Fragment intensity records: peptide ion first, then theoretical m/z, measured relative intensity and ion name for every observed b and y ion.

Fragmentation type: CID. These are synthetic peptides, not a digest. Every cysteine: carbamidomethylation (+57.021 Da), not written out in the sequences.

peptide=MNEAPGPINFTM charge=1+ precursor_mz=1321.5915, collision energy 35
[876.4284,100] (y8); [947.4655,15] (y9); [1071.4928,9] (b10); [1172.5405,9] (b11); [722.3542,5] (y6);
[810.3815,4] (b8); [924.4244,3] (b9); [1076.5081,2] (y10); [779.3756,1] (y7); [697.2974,1] (b7);
[1190.5510,1] (y11); [512.2173,1] (y4); [625.3014,1] (y5); [600.2446,1] (b6); [543.2231,1] (b5);
[375.1333,1] (b3); [398.1744,1] (y3); [446.1704,1] (b4)

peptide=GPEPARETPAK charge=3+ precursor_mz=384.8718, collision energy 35
[435.2456,100] (y8++); [499.7669,73] (y9++); [155.0815,12] (b2); [284.1241,11] (b3); [503.7513,3] (b10++);
[315.2027,2] (y3); [369.1825,2] (b7++); [419.7063,2] (b8++); [147.1128,1] (y1); [304.6612,1] (b6++);
[351.2007,1] (y6++); [548.2933,1] (y10++); [416.2504,1] (y4); [468.2327,1] (b9++); [545.2930,1] (y5);
[158.1050,1] (y3++); [273.1501,1] (y5++); [737.3577,1] (b7); [838.4053,1] (b8); [218.1499,1] (y2);
[386.7192,1] (y7++); [608.3151,1] (b6); [208.6288,1] (y4++); [701.3940,1] (y6); [772.4312,1] (y7);
[869.4839,1] (y8)

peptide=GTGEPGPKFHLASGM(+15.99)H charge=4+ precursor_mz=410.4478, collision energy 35
[494.2383,100] (y14+++); [432.2169,33] (y12+++); [159.0764,4] (b2); [447.1656,3] (y4); [518.2028,3] (y5);
[316.1471,1] (y6++); [475.2311,1] (y13+++); [647.8217,1] (y12++); [156.0768,1] (y1); [399.8660,1] (y11+++);
[374.5294,1] (b11+++); [570.7845,1] (y10++); [360.1336,1] (y3); [345.1405,1] (b4); [398.2085,1] (b12+++);
[380.8588,1] (y10+++); [522.2582,1] (y9++); [527.9208,1] (y15+++); [631.2868,1] (y6); [504.7485,1] (b10++);
[259.6050,1] (y5++); [384.6765,1] (y7++); [427.2192,1] (b13+++); [436.2191,1] (b9++); [303.1122,1] (y2);
[499.2147,1] (b6); [668.8359,1] (b14++); [348.5079,1] (y9+++); [305.8096,1] (y8+++); [446.2263,1] (b14+++);
[224.0865,1] (y4++); [442.1932,1] (b5); [596.2675,1] (b7); [152.0597,1] (y2++); [336.8348,1] (b10+++);
[915.4141,1] (y8); [712.3430,1] (y13++); [362.6848,1] (b8++); [216.0979,1] (b3); [768.3458,1] (y7);
[791.3776,1] (y15++)

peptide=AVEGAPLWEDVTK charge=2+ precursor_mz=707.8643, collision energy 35
[987.5146,100] (y8); [622.8115,25] (y11++); [428.2140,19] (b5); [1115.5731,16] (y10); [777.3777,9] (y6);
[494.2609,8] (y8++); [591.2985,8] (y5); [1244.6157,7] (y11); [1058.5516,4] (y9); [824.4301,4] (b8);
[462.2558,4] (y4); [638.3508,3] (b7); [953.4727,2] (b9); [1167.5681,2] (b11); [300.1554,2] (b3);
[890.4618,2] (y7); [357.1768,2] (b4); [672.3457,1] (y12++); [1268.6157,1] (b12); [248.1605,1] (y2);
[529.7795,1] (y9++); [1068.4996,1] (b10); [525.2667,1] (b6); [347.2289,1] (y3); [558.2902,1] (y10++);
[445.7346,1] (y7++); [389.1925,1] (y6++)

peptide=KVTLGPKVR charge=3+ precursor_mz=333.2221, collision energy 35
[435.2820,100] (y8++); [385.7478,42] (y7++); [250.1656,5] (b5++); [250.1712,5] (y4++); [278.6819,4] (y5++);
[556.3566,3] (y5); [274.1874,2] (y2); [499.3239,2] (b5); [499.3351,2] (y4); [175.1190,2] (y1);
[402.2823,1] (y3); [442.3024,1] (b4); [335.2239,1] (y6++); [669.4406,1] (y6); [228.1707,1] (b2);
[362.7394,1] (b7++); [596.3766,1] (b6); [221.6548,1] (b4++); [165.1128,1] (b3++); [770.4883,1] (y7);
[724.4716,1] (b7)

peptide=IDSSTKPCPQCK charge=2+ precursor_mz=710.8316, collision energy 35
[789.3382,100] (y6); [596.7761,86] (y10++); [692.2855,28] (y5); [532.2548,26] (y4); [654.2896,17] (y11++);
[917.4332,14] (y7); [632.3250,12] (b6); [889.4084,11] (b8); [1018.4808,9] (y8); [1114.5198,8] (b10);
[307.1435,8] (y2); [504.2300,5] (b5); [1274.5504,5] (b11); [553.2601,4] (y9++); [1105.5128,3] (y9);
[229.1183,3] (b2); [557.7635,3] (b10++); [403.1823,2] (b4); [1192.5449,2] (y10); [435.2020,2] (y3);
[316.1503,2] (b3); [316.6661,2] (b6++); [986.4612,2] (b9); [493.7342,2] (b9++); [729.3777,1] (b7);
[395.1727,1] (y6++); [365.1925,1] (b7++)

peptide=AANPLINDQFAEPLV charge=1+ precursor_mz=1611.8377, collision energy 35
[1284.6219,100] (b12); [1494.7587,23] (b14); [1084.5422,17] (b10); [1155.5793,16] (b11); [1355.7206,10] (y12);
[1032.4996,6] (y9); [937.4738,4] (b9); [1469.7634,3] (y13); [809.4152,3] (b8); [580.3453,2] (b6);
[918.4567,2] (y8); [803.4298,1] (y7); [694.3882,1] (b7); [1381.6747,1] (b13); [1145.5837,1] (y10);
[528.3028,1] (y5)

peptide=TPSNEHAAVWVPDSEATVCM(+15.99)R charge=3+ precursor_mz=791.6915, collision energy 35
[591.2499,100] (y10++); [1181.4926,71] (y10); [1192.5746,59] (b11); [596.7909,56] (b11++); [547.2567,29] (b10++);
[682.3011,20] (y5); [640.7841,20] (y11++); [482.1850,19] (y3); [753.3382,18] (y6); [946.4447,18] (b18++);
[907.4268,15] (b9); [1093.5061,14] (b10); [846.3867,13] (b16++); [581.2534,10] (y4); [810.8681,8] (b15++);
[969.4128,6] (y8); [882.3808,6] (y7); [702.8307,4] (b13++); [746.3468,4] (b14++); [1084.4398,4] (y9);
[1280.5609,3] (y11); [1026.4600,3] (b19++); [808.3584,3] (b8); [1099.9777,3] (b20++); [737.3213,2] (b7);
[645.3173,2] (b12++); [286.1397,2] (b3); [404.6828,1] (b8++); [454.2170,1] (b9++); [1466.6403,1] (y12);
[322.1544,1] (y2); [1044.4673,1] (y18++); [369.1643,1] (b7++); [818.8765,1] (y14++); [666.2842,1] (b6);
[529.2253,1] (b5); [1404.6543,1] (b13); [400.1827,1] (b4); [1620.7289,1] (b15); [854.3951,1] (y15++);
[377.1727,1] (y6++); [1491.6863,1] (b14); [485.2101,1] (y8++); [291.1303,1] (y4++); [1565.7086,1] (y13);
[1136.5096,1] (y20++)

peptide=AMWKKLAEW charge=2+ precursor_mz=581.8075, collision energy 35
[480.7687,100] (y7++); [479.7626,80] (b8++); [958.5179,51] (b8); [546.2889,45] (y8++); [205.0972,41] (y1);
[774.4509,36] (y6); [646.3559,34] (y5); [960.5302,30] (y7); [518.2609,29] (y4); [517.2592,25] (b4);
[758.4382,18] (b6); [829.4753,17] (b7); [389.1642,17] (b3); [645.3541,12] (b5); [203.0849,11] (b2);
[415.2413,10] (b7++); [334.1397,7] (y2); [405.1768,7] (y3); [259.1332,5] (b4++); [323.1807,1] (b5++)

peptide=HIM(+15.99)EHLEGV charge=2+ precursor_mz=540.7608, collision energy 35
[453.7105,100] (b7++); [482.2213,41] (b8++); [777.3712,16] (b6); [389.1892,15] (b6++); [664.2872,14] (b5);
[830.3713,9] (y7); [332.6472,9] (b5++); [251.1503,6] (b2); [417.2344,4] (y4); [943.4553,3] (y8);
[527.2283,3] (b4); [304.1503,2] (y3); [906.4138,2] (b7); [472.2313,2] (y8++); [554.2933,1] (y5);
[398.1856,1] (b3); [683.3359,1] (y6); [963.4353,1] (b8); [175.1077,1] (y2); [277.6503,1] (y5++);
[264.1178,1] (b4++); [342.1716,1] (y6++)

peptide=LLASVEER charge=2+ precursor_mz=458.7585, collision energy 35
[690.3417,100] (y6); [227.1754,34] (b2); [619.3046,19] (y5); [433.2041,11] (y3); [298.2125,9] (b3);
[532.2725,7] (y4); [484.3130,4] (b5); [385.2445,3] (b4); [304.1616,3] (y2); [803.4258,3] (y7);
[345.6745,3] (y6++); [402.2165,2] (y7++); [613.3555,1] (b6); [742.3981,1] (b7); [175.1190,1] (y1);
[310.1559,1] (y5++)

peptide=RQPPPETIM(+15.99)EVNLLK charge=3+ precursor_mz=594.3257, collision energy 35
[817.9322,100] (b14++); [460.2534,34] (b8++); [761.3901,29] (b13++); [862.4703,28] (y7); [533.7711,21] (b9++);
[586.3923,17] (y5); [647.8267,15] (b11++); [576.3253,14] (b5); [487.3239,12] (y4); [704.8481,12] (b12++);
[705.3679,12] (b6); [715.4349,11] (y6); [748.9051,11] (y13++); [488.2808,10] (y8++); [431.7388,8] (y7++);
[806.4155,7] (b7); [285.1670,6] (b2); [538.8046,6] (y9++); [260.1969,6] (y2); [403.7114,4] (b7++);
[353.1876,4] (b6++); [373.2809,4] (y3); [919.4996,4] (b8); [240.1399,3] (b4++); [700.3787,3] (y12++);
[603.3259,2] (y10++); [187.1441,2] (y3++); [382.2197,2] (b3); [244.1656,2] (y4++); [975.5543,1] (y8);
[479.2725,1] (b4); [1076.6021,1] (y9); [358.2211,1] (y6++); [598.2924,1] (b10++); [1205.6447,1] (y10);
[1302.6974,1] (y11); [1066.5350,1] (b9)

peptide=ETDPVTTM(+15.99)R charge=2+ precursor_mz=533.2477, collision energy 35
[524.2497,100] (y4); [360.6891,38] (y6++); [423.2020,23] (y3); [720.3709,18] (y6); [418.2025,7] (y7++);
[835.3978,6] (y7); [322.1544,5] (y2); [346.1245,3] (b3); [623.3181,3] (y5); [175.1190,1] (y1);
[231.0975,1] (b2); [643.2933,1] (b6); [542.2457,1] (b5); [312.1627,1] (y5++); [744.3410,1] (b7);
[443.1772,1] (b4); [891.3764,1] (b8); [262.6285,1] (y4++); [936.4455,1] (y8)

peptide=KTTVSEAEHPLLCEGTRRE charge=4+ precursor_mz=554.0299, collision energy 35
[615.8166,100] (y10++); [892.4232,59] (y15++); [695.6725,59] (y18+++); [628.3074,57] (y16+++); [595.2845,30] (y15+++);
[684.3461,24] (y11++); [941.9575,19] (y16++); [410.8802,19] (y10+++); [784.3859,18] (y13++); [492.2433,18] (b9++);
[540.7697,18] (b10++); [456.5665,14] (y11+++); [848.9072,12] (y14++); [523.2597,12] (y13+++); [748.8674,12] (y12++);
[309.6695,10] (y5++); [846.4203,7] (b8); [510.7482,6] (y8++); [567.2902,6] (y9++); [798.3903,4] (b14++);
[646.3406,4] (b6); [618.3318,4] (y5); [983.4792,3] (b9); [532.5960,2] (b14+++); [566.2739,2] (y14+++);
[454.2061,2] (y7++); [992.4813,1] (y17++); [689.3531,1] (b18+++); [259.1526,1] (b5++); [717.3777,1] (b7);
[585.2857,1] (b16+++); [230.1499,1] (b2); [733.8690,1] (b13++); [597.3117,1] (b11++); [430.2660,1] (b4);
[460.2627,1] (y3); [637.3194,1] (b17+++); [747.3744,1] (y6); [436.2382,1] (b12+++); [304.1616,1] (y2);
[561.3104,1] (y4); [877.4249,1] (b16++); [374.1908,1] (y6++); [359.1925,1] (b7++); [331.1976,1] (b3);
[955.4755,1] (b17++); [323.6740,1] (b6++); [281.1588,1] (y4++); [378.5292,1] (y9+++); [249.7963,1] (y6+++);
[328.4979,1] (b9+++); [1367.6848,1] (y11); [360.8488,1] (b10+++); [303.1399,1] (y7+++); [907.4050,1] (y7);
[1020.4891,1] (y8); [1306.7002,1] (b12); [1033.5260,1] (b18++); [1080.5320,1] (b10); [1230.6260,1] (y10);
[206.7821,1] (y5+++)